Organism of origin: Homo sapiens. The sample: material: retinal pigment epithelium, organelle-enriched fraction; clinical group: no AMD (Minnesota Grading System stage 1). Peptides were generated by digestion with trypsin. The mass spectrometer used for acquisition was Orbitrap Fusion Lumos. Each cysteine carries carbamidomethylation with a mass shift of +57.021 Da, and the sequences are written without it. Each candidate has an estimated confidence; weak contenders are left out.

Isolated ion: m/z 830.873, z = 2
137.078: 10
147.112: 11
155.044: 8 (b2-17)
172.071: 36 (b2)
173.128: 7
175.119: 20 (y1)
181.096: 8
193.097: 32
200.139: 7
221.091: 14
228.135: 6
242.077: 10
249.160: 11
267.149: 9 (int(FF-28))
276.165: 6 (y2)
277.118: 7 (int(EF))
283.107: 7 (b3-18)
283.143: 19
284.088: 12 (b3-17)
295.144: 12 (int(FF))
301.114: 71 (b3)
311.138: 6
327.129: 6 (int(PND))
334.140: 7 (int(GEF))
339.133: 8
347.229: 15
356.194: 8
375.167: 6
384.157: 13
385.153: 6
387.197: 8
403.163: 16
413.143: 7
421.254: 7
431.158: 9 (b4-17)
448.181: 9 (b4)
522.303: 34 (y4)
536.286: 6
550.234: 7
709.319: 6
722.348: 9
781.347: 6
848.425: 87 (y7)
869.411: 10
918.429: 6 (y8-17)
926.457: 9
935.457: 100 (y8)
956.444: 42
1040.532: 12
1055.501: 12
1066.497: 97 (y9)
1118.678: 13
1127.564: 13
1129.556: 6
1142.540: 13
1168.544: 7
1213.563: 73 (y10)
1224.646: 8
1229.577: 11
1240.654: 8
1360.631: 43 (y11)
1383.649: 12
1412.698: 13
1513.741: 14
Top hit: NGEFFMSPNDFVTR 99%
Elemental formula: C74H105N19O23S | Matched intensity: 58% | Backbone bonds with an ion: 9 of 13 | Taxon: Homo sapiens | Neutral mass: 1659.731 Da | Stretches of unproven order: N1-G2, P8-D10, F11-V12